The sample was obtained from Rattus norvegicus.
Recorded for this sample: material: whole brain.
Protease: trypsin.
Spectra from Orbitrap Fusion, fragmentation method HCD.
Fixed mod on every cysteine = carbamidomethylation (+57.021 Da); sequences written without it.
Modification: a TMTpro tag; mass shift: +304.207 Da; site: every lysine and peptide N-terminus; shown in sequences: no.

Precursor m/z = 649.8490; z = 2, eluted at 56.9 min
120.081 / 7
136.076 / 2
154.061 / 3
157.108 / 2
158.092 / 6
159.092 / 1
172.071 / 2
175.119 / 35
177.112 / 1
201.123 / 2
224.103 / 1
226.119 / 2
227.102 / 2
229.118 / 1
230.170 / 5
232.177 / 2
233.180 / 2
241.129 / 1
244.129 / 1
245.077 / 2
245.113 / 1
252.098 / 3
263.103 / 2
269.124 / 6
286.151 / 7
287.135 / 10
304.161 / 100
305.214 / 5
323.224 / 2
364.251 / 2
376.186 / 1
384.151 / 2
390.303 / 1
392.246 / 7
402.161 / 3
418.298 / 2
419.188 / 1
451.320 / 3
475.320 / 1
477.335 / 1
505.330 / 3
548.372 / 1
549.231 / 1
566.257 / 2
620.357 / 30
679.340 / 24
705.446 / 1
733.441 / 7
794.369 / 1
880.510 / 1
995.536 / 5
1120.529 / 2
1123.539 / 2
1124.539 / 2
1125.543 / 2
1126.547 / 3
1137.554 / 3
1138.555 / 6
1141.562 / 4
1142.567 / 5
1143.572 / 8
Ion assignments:
m/z 120.081: imm(F)
m/z 157.108: y1-H2O
m/z 158.092: y1-NH3
m/z 175.119: y1
m/z 201.123: int. LD-CO
m/z 229.118: int. LD
m/z 245.077: int. DE
m/z 263.103: int. FD
m/z 286.151: y2-H2O
m/z 287.135: y2-NH3
m/z 304.161: y2
m/z 305.214: whole tag
m/z 364.251: a1
m/z 376.186: int. DIF
m/z 392.246: b1
m/z 402.161: y3-NH3
m/z 419.188: y3
m/z 477.335: a2
m/z 505.330: b2
m/z 549.231: y4-NH3
m/z 566.257: y4
m/z 620.357: b3
m/z 679.340: y5
m/z 705.446: a4
m/z 733.441: b4
m/z 794.369: y6
m/z 880.510: b5
m/z 995.536: b6
Putative peptide: SLDIFDER (99%)
Mods: only the fixed ones; Theoretical neutral mass: 1297.6839 Da; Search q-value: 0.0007